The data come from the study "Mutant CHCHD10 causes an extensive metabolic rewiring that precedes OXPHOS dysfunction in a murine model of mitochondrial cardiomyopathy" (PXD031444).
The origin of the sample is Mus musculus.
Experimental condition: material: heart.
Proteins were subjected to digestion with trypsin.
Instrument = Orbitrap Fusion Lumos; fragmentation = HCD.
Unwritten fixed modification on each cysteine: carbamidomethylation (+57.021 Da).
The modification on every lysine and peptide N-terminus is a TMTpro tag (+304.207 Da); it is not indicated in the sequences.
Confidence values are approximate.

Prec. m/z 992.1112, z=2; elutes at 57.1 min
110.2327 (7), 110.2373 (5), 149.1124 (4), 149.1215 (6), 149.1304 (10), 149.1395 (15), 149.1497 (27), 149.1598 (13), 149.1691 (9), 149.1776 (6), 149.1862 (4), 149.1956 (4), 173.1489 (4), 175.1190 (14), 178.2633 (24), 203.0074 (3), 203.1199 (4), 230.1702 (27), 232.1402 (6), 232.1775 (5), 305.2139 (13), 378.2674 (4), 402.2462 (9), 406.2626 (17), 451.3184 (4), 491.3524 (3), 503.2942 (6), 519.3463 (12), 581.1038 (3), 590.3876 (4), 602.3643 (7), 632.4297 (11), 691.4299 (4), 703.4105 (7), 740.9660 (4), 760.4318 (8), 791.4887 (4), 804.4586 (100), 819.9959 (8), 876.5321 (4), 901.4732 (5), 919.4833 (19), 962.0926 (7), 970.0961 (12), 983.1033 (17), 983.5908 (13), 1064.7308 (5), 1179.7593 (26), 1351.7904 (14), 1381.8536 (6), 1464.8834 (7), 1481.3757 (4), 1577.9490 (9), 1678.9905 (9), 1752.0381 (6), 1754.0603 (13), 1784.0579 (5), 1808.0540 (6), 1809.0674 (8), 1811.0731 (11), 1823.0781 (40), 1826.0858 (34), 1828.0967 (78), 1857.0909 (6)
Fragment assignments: 175.1190 is y1 +R | 232.1402 is y2 +G | 402.2462 is y4 +GL | 503.2942 is y5 +T | 602.3643 is y6 +V | 703.4105 is y7 +T | 804.4586 is y8 +T | 919.4833 is y9 +D | 1351.7904 is y10 +K | 1464.8834 is y11 +L | 1577.9490 is y12 +L | 406.2626 is b1 +T | 519.3463 is b2 +L | 632.4297 is b3 +L | 1064.7308 is b4 +K | 1179.7593 is b5 +D | 1381.8536 is b7 +TT | 691.4299 is b7++ | 740.9660 is b8++ +V | 791.4887 is b9++ +T | 819.9959 is b10++ +G | 901.4732 is y9-H2O | 378.2674 is a1 | 491.3524 is a2 | 983.1033 is p-H2O++ | 983.5908 is p-NH3++ | 305.2139 is intact tag
Peptide call: TLLKDTTVTGLGR
Confidence in the match: 99%
Alternatives: none
Mods: only the fixed ones | Error: +2.9 ppm | Protein: Trifunctional enzyme subunit alpha, mitochondrial (Hadha, Q8BMS1) | Position in protein: 387-399 | Species: Mus musculus | Measured neutral mass: 1982.208 Da